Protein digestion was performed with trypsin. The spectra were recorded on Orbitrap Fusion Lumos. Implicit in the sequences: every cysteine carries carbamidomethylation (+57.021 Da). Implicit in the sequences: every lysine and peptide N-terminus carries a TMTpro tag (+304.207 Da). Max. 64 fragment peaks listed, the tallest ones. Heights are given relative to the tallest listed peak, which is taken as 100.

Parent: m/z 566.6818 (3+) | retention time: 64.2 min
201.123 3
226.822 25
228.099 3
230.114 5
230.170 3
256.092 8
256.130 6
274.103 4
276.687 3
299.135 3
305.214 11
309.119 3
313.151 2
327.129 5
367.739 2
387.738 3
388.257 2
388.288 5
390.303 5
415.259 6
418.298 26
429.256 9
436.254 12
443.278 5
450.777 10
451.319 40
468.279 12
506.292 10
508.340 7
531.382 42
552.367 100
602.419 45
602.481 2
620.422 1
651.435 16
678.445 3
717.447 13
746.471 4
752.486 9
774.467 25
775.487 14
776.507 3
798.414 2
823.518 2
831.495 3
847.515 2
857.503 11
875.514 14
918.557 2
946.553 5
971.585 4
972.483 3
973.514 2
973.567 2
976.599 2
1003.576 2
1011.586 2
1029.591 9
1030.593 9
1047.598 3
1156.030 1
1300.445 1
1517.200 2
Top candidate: LLAN[Deamidated]GTATVTK
Match confidence: very high
Chemical formula: C63[13C]14H134N14[15N]4O23
Error: +0.9 ppm
Explained intensity: 70%
Cleavages seen: 10 of 10
Protein: Uncharacterized protein (Bd2443, Q6MKF1)
Residues: 421-431
Protein's organism: Bdellovibrio bacteriovorus
Observed mass: 1697.024 Da
Matched peaks:
m/z 201.123: int. TV
m/z 230.114: int. GTA
m/z 256.092: int. N[Deamidated]GT-H2O
m/z 274.103: int. N[Deamidated]GT
m/z 276.687: y2++
m/z 305.214: whole tag
m/z 367.739: y4-H2O++
m/z 390.303: a1
m/z 418.298: b1
m/z 451.319: y1
m/z 531.382: b2
m/z 552.367: y2
m/z 602.419: b3
m/z 651.435: y3
m/z 717.447: b4
m/z 746.471: a5
m/z 752.486: y4
m/z 774.467: b5
m/z 823.518: y5
m/z 847.515: a6
m/z 857.503: b6-H2O
m/z 875.514: b6
m/z 918.557: a7
m/z 946.553: b7
m/z 1029.591: b8-H2O
m/z 1030.593: b8-H2O 13C
m/z 1047.598: b8